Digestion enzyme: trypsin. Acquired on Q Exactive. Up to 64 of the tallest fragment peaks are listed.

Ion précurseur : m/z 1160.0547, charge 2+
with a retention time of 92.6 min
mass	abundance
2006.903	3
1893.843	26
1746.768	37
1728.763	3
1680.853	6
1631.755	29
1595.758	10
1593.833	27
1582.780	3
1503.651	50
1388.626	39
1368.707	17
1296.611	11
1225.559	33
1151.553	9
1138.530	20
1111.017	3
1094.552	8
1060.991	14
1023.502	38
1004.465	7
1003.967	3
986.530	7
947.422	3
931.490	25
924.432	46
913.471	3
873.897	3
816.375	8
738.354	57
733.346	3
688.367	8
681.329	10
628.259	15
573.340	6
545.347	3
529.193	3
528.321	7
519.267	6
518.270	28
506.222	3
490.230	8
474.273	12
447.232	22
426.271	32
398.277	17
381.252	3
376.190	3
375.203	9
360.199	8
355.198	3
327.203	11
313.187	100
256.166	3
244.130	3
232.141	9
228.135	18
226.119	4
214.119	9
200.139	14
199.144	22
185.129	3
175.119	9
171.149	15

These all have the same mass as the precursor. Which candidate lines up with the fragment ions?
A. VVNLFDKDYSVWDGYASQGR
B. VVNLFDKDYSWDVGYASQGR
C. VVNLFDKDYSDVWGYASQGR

It's C: VVNLFDKDYSDVWGYASQGR.

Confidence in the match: 99%
Peak annotations:
mz,ion
313.187,b3
738.354,y7
1503.651,y13
924.432,y8
1388.626,y12
1023.502,y9
1746.768,y15
1225.559,y11
426.271,b4
1631.755,y14
518.270,y5
1893.843,y16
931.490,b8
447.232,y4
199.144,b2
1138.530,y10
228.135,int NL
398.277,a4
171.149,a2
1060.991,y18++
200.139,int NL-CO
474.273,int VNLF
1296.611,b11
327.203,int VNL
681.329,y6
214.119,int VN
232.141,y2
175.119,y1
375.203,int NLF
1151.553,precursor-NH3++
360.199,y3
816.375,y14++
490.230,int NLFD
1094.552,b9
688.367,b6
1004.465,y17++ isotope
573.340,b5
1003.967,y17++
947.422,y16++
913.471,b8-H2O
545.347,a5
506.222,int FDKD
376.190,int LFD
873.897,y15++
244.130,int DK
1728.763,y15-H2O